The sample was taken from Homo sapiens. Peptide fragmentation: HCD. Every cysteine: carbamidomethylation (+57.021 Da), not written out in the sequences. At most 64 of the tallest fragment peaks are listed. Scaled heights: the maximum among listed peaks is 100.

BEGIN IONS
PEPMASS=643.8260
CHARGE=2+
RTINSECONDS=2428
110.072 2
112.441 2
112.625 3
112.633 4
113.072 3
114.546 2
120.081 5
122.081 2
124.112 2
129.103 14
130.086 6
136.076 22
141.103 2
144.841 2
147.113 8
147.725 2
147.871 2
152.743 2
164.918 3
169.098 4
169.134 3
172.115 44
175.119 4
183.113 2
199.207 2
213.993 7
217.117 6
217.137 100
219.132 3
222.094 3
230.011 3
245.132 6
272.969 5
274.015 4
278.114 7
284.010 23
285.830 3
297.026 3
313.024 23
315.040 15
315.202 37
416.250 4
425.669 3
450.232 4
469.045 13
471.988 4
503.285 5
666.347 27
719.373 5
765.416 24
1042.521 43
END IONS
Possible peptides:
  MLGGYVYSTPAK (99%)
Modifications: none; Theoretical neutral mass: 1285.6377 Da; Matched intensity: 58%; Bond coverage: 7 of 11; Protein: Arylamine N-acetyltransferase 1 (NAT1, P18440); Location: 88-99; Observed mass: 1285.637 Da; Stretches of unproven order: M1-L2, G3-Y5, P10-A11
Ion assignments: 147.113 is y(1) | 315.202 is y(3) | 416.250 is y(4) | 503.285 is y(5) | 666.347 is y(6) | 765.416 is y(7) | 1042.521 is y(10) | 245.132 is b(2) | 129.103 is y(1)-H2O | 130.086 is y(1)-NH3 | 217.137 is a(2) | 141.103 is int(PA-CO) | 169.098 is int(PA) | 278.114 is int(GGY) | 136.076 is imm Y